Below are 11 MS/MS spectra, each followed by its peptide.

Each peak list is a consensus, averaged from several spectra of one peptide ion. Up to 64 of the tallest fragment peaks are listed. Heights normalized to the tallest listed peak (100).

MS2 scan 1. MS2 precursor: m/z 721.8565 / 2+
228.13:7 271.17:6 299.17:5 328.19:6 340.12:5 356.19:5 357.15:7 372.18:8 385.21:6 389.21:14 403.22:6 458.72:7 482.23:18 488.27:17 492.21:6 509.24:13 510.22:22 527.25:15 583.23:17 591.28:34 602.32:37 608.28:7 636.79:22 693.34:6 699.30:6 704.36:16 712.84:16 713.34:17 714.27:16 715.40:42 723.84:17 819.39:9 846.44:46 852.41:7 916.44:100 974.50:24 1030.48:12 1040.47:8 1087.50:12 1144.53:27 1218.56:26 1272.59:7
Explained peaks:
228.13	b3
271.17	y3-H2O
299.17	b4
328.19	a5
356.19	b5
385.21	y4-H2O
403.22	y4
458.72	y9^2+
509.24	b7-H2O
510.22	b7-NH3
527.25	b7
591.28	y6
608.28	y13^2+
636.79	y14^2+
693.34	y15^2+
704.36	y7
712.84	parent-H2O^2+
713.34	parent-H2O^2+ isotope
819.39	y8
852.41	b10
916.44	y9
1030.48	y10
1040.47	b12
1087.50	y11
1144.53	y12
1272.59	y14
Sequences that fit:
1) GLGAGGNPDIGMNAAK, 0.99
Molecular formula: C59H99N19O21S; Monoisotopic mass: 1441.6984 Da; Order taken from the database: G11-M12, N13-K16

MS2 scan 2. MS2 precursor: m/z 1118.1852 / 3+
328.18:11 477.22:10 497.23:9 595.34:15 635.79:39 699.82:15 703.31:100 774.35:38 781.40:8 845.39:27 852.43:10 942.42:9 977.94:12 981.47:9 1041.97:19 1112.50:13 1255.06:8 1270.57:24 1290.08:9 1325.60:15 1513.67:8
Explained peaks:
328.18	b3
477.22	y4
497.23	internal-PNDVA
595.34	b6
635.79	y12^2+
699.82	y13^2+
703.31	y6
774.35	y7
781.40	b8
845.39	y8
852.43	b9
981.47	b10
1112.50	parent-NH3^3+
1270.57	y12
1325.60	b13
Sequences that fit:
1) EVVPAVDAAENTEQSTGGQAQPNDVAAPESENK, 0.90
Molecular formula: C137H218N40O58; Monoisotopic mass: 3351.5339 Da; Order taken from the database: E1-V3, P4-V6, D7-A8, N11-E13, Q14-A20, P22-V25, P28-E29, S30-K33

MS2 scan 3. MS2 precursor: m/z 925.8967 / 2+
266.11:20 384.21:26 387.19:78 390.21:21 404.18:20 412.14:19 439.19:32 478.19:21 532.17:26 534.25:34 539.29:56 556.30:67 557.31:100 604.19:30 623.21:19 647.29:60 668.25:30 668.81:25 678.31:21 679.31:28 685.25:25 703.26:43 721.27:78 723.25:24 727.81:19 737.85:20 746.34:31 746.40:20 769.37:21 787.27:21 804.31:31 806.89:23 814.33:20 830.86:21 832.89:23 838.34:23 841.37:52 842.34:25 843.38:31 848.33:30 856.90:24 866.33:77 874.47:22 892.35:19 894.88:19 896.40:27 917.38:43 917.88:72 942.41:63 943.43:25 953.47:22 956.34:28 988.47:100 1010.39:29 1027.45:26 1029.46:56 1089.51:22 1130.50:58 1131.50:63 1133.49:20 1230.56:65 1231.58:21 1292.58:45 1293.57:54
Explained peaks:
387.19	y3
534.25	y4
604.19	b6-H2O
678.31	y6
703.26	b7-H2O
721.27	b7
804.31	b8-H2O
838.34	y15-NH3^2+
841.37	y7
917.38	parent-NH3^2+
917.88	parent-NH3^2+ isotope
942.41	y8
943.43	y8 isotope
1010.39	b10
1029.46	y9
1130.50	y10
1131.50	y10 isotope
Sequences that fit:
1) GTSDC(+57.02)TVTSTYGSFPDR, 0.90
Molecular formula: C76H115N21O31S; Monoisotopic mass: 1849.7789 Da; Order taken from the database: G1-V7, G12-S13, P15-R17

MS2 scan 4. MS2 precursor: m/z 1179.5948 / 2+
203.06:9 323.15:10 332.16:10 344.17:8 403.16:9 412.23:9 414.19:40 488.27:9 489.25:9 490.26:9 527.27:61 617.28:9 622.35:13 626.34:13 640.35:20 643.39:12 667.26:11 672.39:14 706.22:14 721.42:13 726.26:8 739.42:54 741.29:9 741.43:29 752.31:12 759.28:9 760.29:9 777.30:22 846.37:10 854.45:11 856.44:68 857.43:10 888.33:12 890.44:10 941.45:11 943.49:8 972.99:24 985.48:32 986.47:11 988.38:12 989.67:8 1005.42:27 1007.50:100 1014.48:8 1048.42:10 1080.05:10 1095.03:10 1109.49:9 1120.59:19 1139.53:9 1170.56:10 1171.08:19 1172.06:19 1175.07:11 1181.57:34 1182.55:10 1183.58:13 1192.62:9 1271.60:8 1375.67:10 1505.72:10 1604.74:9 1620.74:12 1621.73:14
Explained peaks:
414.19	b5
488.27	y4
527.27	b6
622.35	b7-H2O
640.35	b7
739.42	b8
854.45	b9
856.44	y8
857.43	y8 isotope
972.99	y18^2+
985.48	y9
986.47	y9 isotope
1170.56	parent-H2O^2+
1171.08	parent-H2O^2+ isotope
Sequences that fit:
1) EAAAAILVN(+0.98)SFDAVEPEAAEALR, 0.90
Molecular formula: C103H164N26O37; Monoisotopic mass: 2357.1751 Da; Order taken from the database: E1-A5, S10-V14, P16-A19, E20-R23

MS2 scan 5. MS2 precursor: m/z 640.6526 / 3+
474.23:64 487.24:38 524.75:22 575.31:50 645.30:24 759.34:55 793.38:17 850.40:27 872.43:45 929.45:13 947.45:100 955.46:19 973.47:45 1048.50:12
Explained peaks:
474.23	y9^2+
487.24	b10^2+
524.75	y10^2+
575.31	y5
645.30	b6
759.34	b8
793.38	y7
850.40	y8
872.43	b9
929.45	y9-H2O
947.45	y9
955.46	b10-H2O
973.47	b10
1048.50	y10
Sequences that fit:
1) GHHAEIGGITPGSMPPFSK, 0.90
Molecular formula: C85H130N24O25S; Monoisotopic mass: 1918.9360 Da; Order taken from the database: G1-I6, S13-M14, P15-K19

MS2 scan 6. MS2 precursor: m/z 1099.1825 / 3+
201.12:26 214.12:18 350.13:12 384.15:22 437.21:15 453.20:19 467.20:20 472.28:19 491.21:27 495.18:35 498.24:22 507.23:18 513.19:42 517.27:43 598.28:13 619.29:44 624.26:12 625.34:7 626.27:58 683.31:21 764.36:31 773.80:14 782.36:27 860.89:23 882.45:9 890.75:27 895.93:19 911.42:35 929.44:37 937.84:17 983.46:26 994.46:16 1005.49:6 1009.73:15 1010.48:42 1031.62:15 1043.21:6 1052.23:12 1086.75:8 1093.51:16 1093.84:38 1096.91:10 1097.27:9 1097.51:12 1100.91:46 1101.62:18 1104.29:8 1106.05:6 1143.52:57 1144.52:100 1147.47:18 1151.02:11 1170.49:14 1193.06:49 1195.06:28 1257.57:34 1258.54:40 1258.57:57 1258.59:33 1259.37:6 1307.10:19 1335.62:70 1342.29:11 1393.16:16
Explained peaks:
350.13	b3
384.15	internal-GYY
495.18	b4-H2O
513.19	b4
517.27	y4
598.28	a5
626.27	b5
683.31	b6
764.36	b7-H2O
782.36	b7
895.93	y15^2+
911.42	b8
1010.48	b9
1093.51	parent-NH3^3+
1093.84	parent-NH3^3+ isotope
1143.52	y20^2+
1193.06	y21^2+
1257.57	y22^2+
1307.10	y23^2+
1335.62	y24^2+
Sequences that fit:
1) EGYYIGVEVPADDPEANRPFYGPNQWPSK, 0.90
Molecular formula: C151H211N37O47; Monoisotopic mass: 3294.5258 Da; Order taken from the database: E1-Y3, P10-P14, E15-Q25, W26-K29

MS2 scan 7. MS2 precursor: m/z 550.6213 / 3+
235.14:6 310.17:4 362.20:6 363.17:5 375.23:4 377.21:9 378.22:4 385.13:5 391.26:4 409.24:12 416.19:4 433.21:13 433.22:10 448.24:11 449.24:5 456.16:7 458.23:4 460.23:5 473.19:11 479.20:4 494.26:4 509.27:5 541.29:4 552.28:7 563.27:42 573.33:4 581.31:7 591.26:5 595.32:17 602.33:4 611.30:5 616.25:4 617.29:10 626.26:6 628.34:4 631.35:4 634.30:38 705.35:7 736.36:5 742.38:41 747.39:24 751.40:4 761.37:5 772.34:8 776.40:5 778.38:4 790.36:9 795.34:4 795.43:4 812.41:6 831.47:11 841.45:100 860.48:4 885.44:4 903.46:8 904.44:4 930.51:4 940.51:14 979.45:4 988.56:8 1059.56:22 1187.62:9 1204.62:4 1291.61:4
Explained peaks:
377.21	y3
378.22	y3 isotope
448.24	y4
449.24	y4 isotope
563.27	y5
617.29	y6-NH3
634.30	y6
747.39	y7
772.34	b8-H2O
790.36	b8
860.48	y8
885.44	b9-H2O
903.46	b9
1204.62	y12
Sequences that fit:
1) GLFQSDAALLADATTR, 0.90
Molecular formula: C71H116N20O25; Monoisotopic mass: 1648.8420 Da; Order taken from the database: G1-Q4, S5-A8, T14-R16

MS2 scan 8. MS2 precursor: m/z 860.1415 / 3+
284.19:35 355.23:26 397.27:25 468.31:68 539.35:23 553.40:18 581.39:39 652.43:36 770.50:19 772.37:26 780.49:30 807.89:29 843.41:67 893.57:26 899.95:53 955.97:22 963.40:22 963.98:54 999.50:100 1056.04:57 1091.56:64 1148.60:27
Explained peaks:
284.19	b3
397.27	b4
468.31	b5
553.40	a6
581.39	b6
652.43	b7
772.37	y14^2+
780.49	b8
807.89	y15^2+
843.41	y16^2+
893.57	b9
899.95	y17^2+
963.98	y18^2+
999.50	y19^2+
1056.04	y20^2+
1091.56	y21^2+
Sequences that fit:
1) GLLLALAQIAANANHFQLAADSLSR, 0.90
Molecular formula: C114H188N34O34; Monoisotopic mass: 2577.4027 Da; Order taken from the database: G1-L3, N12-R25

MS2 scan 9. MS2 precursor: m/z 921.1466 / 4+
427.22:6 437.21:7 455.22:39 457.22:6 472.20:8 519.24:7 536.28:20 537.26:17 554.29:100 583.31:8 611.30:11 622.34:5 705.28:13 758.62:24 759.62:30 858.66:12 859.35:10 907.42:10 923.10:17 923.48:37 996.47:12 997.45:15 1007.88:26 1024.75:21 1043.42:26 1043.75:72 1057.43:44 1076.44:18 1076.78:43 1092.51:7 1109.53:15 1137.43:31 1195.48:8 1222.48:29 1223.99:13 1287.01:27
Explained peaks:
427.22	a5
437.21	b5-H2O
455.22	b5
536.28	b6-H2O
537.26	b6-NH3
554.29	b6
583.31	a7
611.30	b7
705.28	y17^3+
758.62	y18^3+
1007.88	y16^2+
1043.42	y27^3+
1043.75	y27^3+ isotope
1057.43	y17^2+
1076.44	y28^3+
1076.78	y28^3+ isotope
1109.53	b12
1137.43	y18^2+
1222.48	y20^2+
1287.01	y21^2+
Sequences that fit:
1) GSPNVVGPGC(+57.02)AIEGLC(+57.02)VC(+57.02)SDDLHC(+57.02)APEQGYFC(+57.02)R, 0.90
Molecular formula: C152H233N45O52S5; Monoisotopic mass: 3680.5575 Da; Order taken from the database: G1-V5, P8-I12, G14-L15, C18-R33

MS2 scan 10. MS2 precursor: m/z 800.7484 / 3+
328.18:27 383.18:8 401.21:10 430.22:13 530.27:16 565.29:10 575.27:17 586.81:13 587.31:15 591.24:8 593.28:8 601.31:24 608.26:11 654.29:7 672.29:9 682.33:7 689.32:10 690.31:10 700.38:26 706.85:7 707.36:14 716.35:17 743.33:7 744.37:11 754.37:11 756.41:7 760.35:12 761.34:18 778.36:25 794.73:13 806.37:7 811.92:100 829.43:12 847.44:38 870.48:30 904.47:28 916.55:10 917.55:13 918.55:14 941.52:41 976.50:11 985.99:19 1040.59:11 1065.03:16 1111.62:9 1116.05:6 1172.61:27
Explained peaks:
383.18	internal-PLGD
430.22	b5
530.27	y4
565.29	a6
575.27	b6-H2O
593.28	b6
601.31	y5
689.32	b7-H2O
690.31	b7-NH3
700.38	y6
706.85	y14^2+
760.35	b8-H2O
761.34	b8-NH3
778.36	b8
794.73	parent-H2O^3+
811.92	y16^2+
847.44	y17^2+
870.48	y8
904.47	y18^2+
941.52	y9
985.99	y19^2+
1040.59	y10
1065.03	y21^2+
1111.62	y11
Sequences that fit:
1) GLTGTYNAPLGDEAVAAVVAHAFR, 0.99
Molecular formula: C107H166N30O33; Monoisotopic mass: 2399.2234 Da; Order taken from the database: G1-T3, G4-T5, P9-L10, G11-E13, A17-V18, H21-R24

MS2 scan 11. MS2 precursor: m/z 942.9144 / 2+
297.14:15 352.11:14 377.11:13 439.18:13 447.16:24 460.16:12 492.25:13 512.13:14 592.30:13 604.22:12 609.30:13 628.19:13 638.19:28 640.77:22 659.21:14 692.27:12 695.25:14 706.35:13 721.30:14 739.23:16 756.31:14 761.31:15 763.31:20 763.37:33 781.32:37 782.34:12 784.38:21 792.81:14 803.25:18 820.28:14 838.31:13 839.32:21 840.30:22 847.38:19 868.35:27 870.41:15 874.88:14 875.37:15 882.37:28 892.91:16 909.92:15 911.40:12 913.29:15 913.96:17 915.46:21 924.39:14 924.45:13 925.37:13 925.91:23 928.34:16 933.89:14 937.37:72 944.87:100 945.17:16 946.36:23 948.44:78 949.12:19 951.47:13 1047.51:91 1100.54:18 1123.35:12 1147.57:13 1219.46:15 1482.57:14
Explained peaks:
592.30	y5
638.19	b6
706.35	y6
739.23	b7
763.37	y7
820.28	b8-H2O
838.31	b8
933.89	parent-H2O^2+
937.37	b9
948.44	y9
1047.51	y10
Sequences that fit:
1) GAM(+15.99)C(+57.02)SDTVVGQGNTSAWK, 0.90
Molecular formula: C76H121N23O29S2; Monoisotopic mass: 1883.8142 Da; Order taken from the database: G1-D6, G10-Q11, T14-K18

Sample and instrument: Sample: Zea mays. Note that fragmentation was by CID.